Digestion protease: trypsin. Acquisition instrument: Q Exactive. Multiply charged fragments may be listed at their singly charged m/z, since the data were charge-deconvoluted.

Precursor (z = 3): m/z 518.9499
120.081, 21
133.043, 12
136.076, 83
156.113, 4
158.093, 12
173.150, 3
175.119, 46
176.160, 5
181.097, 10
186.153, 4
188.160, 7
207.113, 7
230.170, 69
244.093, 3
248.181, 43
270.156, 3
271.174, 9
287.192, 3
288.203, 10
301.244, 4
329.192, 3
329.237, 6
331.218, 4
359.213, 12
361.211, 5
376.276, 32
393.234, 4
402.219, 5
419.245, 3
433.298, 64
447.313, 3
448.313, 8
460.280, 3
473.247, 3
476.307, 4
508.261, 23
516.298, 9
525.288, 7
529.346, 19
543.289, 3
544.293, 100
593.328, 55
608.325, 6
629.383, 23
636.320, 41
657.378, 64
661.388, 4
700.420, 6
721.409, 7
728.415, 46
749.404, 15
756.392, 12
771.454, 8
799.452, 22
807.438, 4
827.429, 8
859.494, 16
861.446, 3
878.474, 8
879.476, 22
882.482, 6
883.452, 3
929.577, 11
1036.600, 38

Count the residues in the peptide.
A total of 10 residues.

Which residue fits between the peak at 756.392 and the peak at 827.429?
The distance between the peaks is 71.037, which fits the residue mass of alanine (A), 71.037.

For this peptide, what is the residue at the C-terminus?
Lysine (K)

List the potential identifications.
* [+229.1629]-EANLAAYC[+57.0215]GK[+229.1629]: secure

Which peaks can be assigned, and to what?
* 544.293 = b3
* 136.076 = Y immonium
* 230.170 = intact tag
* 433.298 = y2
* 657.378 = b4
* 593.328 = y3
* 728.415 = b5
* 376.276 = y1
* 629.383 = a4
* 799.452 = b6
* 133.043 = C(cam) immonium
* 756.392 = y4
* 359.213 = b1
* 516.298 = a3
* 827.429 = y5
* 771.454 = a6
* 700.420 = a5
* 331.218 = a1

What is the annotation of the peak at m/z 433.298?
The peak at m/z 433.298 is assigned to y2, which represents the last 2 residues (GK), charge 1+.

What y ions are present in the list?
y1, y2, y3, y4 and y5.